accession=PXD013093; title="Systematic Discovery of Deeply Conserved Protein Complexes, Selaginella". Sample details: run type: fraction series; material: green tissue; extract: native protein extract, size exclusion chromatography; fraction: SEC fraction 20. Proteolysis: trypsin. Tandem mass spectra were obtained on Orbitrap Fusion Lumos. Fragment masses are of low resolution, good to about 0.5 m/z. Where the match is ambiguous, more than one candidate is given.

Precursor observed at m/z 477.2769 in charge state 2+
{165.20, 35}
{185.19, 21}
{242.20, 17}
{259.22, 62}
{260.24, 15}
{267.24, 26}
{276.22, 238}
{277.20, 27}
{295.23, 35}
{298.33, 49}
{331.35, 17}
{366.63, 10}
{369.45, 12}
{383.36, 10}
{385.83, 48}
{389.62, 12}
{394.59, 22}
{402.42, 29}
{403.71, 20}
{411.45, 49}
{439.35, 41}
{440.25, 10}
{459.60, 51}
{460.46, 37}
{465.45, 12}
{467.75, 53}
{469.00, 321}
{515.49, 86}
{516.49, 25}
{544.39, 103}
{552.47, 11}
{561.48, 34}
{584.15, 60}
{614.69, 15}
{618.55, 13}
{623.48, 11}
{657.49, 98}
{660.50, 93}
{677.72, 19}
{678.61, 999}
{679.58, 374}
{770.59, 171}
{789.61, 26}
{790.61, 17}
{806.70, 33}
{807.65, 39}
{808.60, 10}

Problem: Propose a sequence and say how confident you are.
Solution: {"FQYLAALK": "secure, 99%"}

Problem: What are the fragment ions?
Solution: y4 (402.42), y5 (515.49), y6 (678.61), y7 (806.70), b2 (276.22), b3 (439.35), b7 (807.65), y6-H2O (660.50), b2-NH3 (259.22), a3 (411.45), b3 isotope (440.25), y5 isotope (516.49), y6 isotope (679.58), b7 isotope (808.60)

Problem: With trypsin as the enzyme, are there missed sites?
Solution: No, none.

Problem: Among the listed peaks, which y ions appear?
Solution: y4, y5, y6 and y7.